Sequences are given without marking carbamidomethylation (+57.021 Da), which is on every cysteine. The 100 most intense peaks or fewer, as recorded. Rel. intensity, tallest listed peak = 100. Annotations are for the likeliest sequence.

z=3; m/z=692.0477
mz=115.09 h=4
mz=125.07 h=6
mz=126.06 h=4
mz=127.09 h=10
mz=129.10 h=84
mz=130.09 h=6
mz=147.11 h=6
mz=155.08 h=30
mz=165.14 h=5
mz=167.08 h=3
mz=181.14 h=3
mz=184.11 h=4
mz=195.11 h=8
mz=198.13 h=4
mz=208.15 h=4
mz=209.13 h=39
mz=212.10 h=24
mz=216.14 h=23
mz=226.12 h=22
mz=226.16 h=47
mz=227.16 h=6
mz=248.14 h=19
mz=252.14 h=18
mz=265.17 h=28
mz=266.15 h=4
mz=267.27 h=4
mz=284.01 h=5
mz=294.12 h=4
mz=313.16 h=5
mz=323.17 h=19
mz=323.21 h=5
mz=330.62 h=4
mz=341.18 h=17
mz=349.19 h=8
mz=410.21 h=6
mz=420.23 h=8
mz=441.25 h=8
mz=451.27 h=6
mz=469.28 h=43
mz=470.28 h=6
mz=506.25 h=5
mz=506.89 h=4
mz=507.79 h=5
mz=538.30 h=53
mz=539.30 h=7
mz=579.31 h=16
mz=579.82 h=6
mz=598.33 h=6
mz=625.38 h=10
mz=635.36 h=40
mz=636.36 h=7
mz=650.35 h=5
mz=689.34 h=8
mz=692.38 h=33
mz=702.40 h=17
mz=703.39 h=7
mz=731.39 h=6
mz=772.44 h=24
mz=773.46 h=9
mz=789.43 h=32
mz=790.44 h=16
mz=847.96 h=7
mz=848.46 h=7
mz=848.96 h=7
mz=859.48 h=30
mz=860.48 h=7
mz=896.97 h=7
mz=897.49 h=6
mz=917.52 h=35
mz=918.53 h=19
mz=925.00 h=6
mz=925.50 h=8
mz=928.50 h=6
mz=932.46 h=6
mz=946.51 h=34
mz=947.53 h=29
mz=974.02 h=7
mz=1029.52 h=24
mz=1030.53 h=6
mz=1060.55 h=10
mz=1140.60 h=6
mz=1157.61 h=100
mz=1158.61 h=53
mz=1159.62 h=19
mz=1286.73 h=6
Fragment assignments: y1 +K at 147.11; y4 +PPQ at 469.28; y5 +R at 625.38; y6 +F at 772.44; y7 +S at 859.48; y8 +S at 946.51; y9 +N at 1060.55; y10 +P at 1157.61; y10²⁺ at 579.31; y15²⁺ at 847.96; y17²⁺ +GP at 925.00; b2 +KP at 226.16; b7 at 702.40; b8 +S at 789.43; b9 +K at 917.52; b10²⁺ +P at 507.79; y1-H2O at 129.10; y1-NH3 at 130.09; y4-H2O at 451.27; y8-H2O at 928.50; y10-NH3 at 1140.60; b2-H2O at 208.15; b2-NH3 at 209.13; b3-H2O at 265.17; b3-NH3 at 266.15; internal PG-CO at 127.09; internal PG at 155.08; internal PN-CO at 184.11; internal PP at 195.11; internal PQ-CO at 198.13; internal PN at 212.10; internal SK at 216.14; internal PQ at 226.12; internal PGP at 252.14; internal PPQ at 323.17; internal PGPP at 349.19; internal PPQS at 410.21; internal PQSK at 441.25; internal PPQSK at 538.30; internal PPPQSK at 635.36; internal PNSSFR at 689.34; b2 iso1 at 227.16; y4 iso1 at 470.28; y10²⁺ iso1 at 579.82; internal PPPQSK iso1 at 636.36; b8 iso1 at 790.44; y15²⁺ iso1 at 848.46; y15²⁺ iso2 at 848.96; y7 iso1 at 860.48; y17²⁺ iso1 at 925.50; y10 iso1 at 1158.61; y10 iso2 at 1159.62
Likeliest peptide: KPGPPPQSKPNSSFRPPQK [firm]
Mods: none | Theoretical neutral mass: 2073.1120 Da | Error: +4.5 ppm | Backbone bonds with an ion: 12 of 18 | From protein: Serine/threonine-protein kinase PAK 6 (PAK6, Q9NQU5) | Protein's organism: Homo sapiens | Observed mass: 2073.121 Da | Order taken from the database: K1-P2, G3-P4, P5-Q7, P16-Q18

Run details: The sample under study is from Homo sapiens. Fragmentation method: HCD.